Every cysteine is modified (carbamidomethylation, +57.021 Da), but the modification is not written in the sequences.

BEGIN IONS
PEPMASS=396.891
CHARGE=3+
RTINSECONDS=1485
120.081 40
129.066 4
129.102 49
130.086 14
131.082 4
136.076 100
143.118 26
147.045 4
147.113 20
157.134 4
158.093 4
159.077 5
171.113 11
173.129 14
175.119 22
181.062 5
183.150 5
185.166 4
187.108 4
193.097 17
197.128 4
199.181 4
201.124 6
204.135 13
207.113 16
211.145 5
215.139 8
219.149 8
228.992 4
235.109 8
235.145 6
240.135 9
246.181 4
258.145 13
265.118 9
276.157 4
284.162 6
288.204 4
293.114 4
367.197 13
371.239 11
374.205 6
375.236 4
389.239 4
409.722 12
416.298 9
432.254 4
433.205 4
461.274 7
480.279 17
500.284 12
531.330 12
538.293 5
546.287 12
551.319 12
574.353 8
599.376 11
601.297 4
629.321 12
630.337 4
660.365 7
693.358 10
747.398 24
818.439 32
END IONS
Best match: LSGIASEDKIR [99%]
PTMs: none
Theoretical neutral mass: 1187.6510 Da
Matched intensity: 24%
Backbone bonds with an ion: 10 of 10
Neutral mass: 1187.651 Da
Order not fixed by the main ion series: none
Annotated peaks: y1-NH3 = 158.093, a2 = 173.129, y1 = 175.119, b2 = 201.124, b3-H2O = 240.135, b3 = 258.145, y2 = 288.204, y6^2+ = 374.205, y7^2+ = 409.722, y3 = 416.298, y4 = 531.330, y10^2+ = 538.293, y5 = 660.365, y6 = 747.398, y7 = 818.439

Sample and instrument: Sample details: organism: Metallosphaera javensis and Candidatus Micrarchaeota ARM-1; material: whole cells; treatment: co-culture with symbiont ARM-1. Protease used: trypsin. Data were collected with HCD fragmentation on Orbitrap Exploris 480.